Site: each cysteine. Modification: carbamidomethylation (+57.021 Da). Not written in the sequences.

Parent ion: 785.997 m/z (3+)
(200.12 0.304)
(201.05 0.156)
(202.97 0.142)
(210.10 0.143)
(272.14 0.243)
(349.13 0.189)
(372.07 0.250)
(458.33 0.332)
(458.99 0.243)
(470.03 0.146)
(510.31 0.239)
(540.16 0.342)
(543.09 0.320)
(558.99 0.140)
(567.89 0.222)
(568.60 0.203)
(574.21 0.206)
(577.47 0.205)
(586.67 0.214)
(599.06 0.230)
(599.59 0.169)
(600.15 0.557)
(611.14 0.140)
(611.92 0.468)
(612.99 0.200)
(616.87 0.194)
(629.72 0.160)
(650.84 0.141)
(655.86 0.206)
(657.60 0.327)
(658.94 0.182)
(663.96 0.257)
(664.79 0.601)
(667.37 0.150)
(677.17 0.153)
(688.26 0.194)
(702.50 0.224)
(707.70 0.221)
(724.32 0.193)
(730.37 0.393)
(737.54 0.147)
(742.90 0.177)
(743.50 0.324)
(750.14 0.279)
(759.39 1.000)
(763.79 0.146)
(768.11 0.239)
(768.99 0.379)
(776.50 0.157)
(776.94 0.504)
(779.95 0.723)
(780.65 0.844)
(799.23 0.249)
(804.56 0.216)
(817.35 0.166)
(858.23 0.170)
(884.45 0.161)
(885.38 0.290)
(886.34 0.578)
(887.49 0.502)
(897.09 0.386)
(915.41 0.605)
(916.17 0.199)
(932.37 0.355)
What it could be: {"ERDSELSDSDSGYGVGHSESDK": "firm, 99%"}
Mods: none
Monoisotopic mass: 2354.9735 Da
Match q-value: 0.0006
Source protein: E3 ubiquitin-protein ligase UHRF1 (Uhrf1, Q8VDF2)
Protein positions: 85-106
Neutral mass: 2354.969 Da
Order taken from the database: E1-L6, G12-Y13, G16-E19, S20-K22
Peak labels:
y3 349.13
y7 759.39
y8 858.23
y9 915.41
y9^2 458.33
y11^2 568.60
y12^2 611.92
y16^3 543.09
b6 730.37
b7 817.35
b8 932.37
b9^2 510.31
b10^2 567.89
b14^2 750.14
b15^2 or b7-18 799.23

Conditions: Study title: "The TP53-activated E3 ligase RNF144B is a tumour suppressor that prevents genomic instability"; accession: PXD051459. Origin (species): Mus musculus. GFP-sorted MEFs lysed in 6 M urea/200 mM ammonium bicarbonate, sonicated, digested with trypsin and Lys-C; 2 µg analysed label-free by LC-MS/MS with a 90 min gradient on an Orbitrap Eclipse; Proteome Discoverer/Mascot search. Sample conditions: material: oncogene-expressing (E1A, HRas G12V) mouse embryonic fibroblasts; genotype: Rnf144b knockdown (shRNA); medium: DMEM with 10% FBS. Peptides were generated by digestion with trypsin. Which instrument and fragmentation? Orbitrap Eclipse and HCD. The fragment scans are low resolution (about ±0.5 m/z).